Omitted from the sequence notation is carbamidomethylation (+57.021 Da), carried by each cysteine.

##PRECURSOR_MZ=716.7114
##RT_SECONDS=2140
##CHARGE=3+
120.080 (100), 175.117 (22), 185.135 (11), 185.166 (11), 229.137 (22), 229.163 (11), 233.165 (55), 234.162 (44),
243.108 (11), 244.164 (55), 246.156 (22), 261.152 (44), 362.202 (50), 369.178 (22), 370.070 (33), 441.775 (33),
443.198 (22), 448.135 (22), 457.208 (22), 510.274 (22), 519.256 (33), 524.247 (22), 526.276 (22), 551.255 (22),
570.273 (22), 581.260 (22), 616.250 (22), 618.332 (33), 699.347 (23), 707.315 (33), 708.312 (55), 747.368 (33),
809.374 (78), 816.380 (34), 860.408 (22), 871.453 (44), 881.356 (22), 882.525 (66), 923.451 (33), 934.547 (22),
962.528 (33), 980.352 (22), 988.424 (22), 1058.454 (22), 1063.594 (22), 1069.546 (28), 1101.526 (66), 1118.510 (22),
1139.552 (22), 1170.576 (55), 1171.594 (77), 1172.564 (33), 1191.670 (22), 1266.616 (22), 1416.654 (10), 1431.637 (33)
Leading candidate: ISGFNVESPTSFPVESLIPK
Confidence: 90%
Lower-ranked matches: none
Error: -1.2 ppm
Explained intensity: 26%
Residues the ladder does not order: I1-N5, S8-F12, P13-I18, P19-K20
Annotated peaks: imm(F) = 120.080, y2 = 244.164, y8(2+) = 441.775, b5 = 519.256, b6 = 618.332, b7 = 747.368, b8-18 = 816.380, y8 = 882.525, b11-18 = 1101.526, b12 = 1266.616

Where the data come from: Recorded for this sample: organism: Schwanniomyces etchellsii; strain: CECT 11406; material: yeast cells. The protease used was trypsin. Instrument | TripleTOF 6600+.